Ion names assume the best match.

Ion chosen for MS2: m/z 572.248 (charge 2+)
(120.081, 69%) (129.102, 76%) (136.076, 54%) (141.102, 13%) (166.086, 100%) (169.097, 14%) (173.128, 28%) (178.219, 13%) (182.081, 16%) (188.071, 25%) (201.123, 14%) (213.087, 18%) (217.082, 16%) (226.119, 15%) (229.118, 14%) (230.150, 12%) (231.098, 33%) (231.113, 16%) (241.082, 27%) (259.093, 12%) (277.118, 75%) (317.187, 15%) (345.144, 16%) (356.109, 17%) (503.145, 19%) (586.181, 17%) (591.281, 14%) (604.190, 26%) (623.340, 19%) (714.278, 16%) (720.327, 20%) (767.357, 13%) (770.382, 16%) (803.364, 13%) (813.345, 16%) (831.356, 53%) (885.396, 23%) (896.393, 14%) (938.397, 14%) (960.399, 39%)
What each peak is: 166.086 (y1) | 623.340 (y5) | 770.382 (y6) | 885.396 (y7) | 259.093 (b2) | 277.118 (y2-H2O) | 241.082 (b2-H2O) | 356.109 (b3-H2O) | 503.145 (b4-H2O) | 604.190 (b5-H2O) | 831.356 (b7-H2O) | 960.399 (b8-H2O) | 231.098 (a2) | 201.123 (VE-CO internal) | 229.118 (VE internal) | 230.150 (TK internal) | 120.081 (imm F)
Likeliest peptide: EEDM[Oxidation]TKVEF
Confidence: secure
PTMs: oxidation on M4
Chemical formula: C48H74N10O20S
Calculated monoisotopic mass: 1142.4802 Da
Bond coverage: 4 of 8
Protein's organism: Homo sapiens
Precursor neutral mass: 1142.481 Da
Order not fixed by the main ion series: T5-E8

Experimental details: The sample under study is from Homo sapiens. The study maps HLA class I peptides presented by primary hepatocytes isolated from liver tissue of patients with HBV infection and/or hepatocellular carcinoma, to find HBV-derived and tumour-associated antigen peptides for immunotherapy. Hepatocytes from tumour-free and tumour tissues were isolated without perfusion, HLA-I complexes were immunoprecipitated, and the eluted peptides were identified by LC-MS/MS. Experimental condition: extract: HLA-I bound peptides (immunoprecipitation). Protease digestion: not performed. Acquisition: HCD on Orbitrap Fusion Lumos.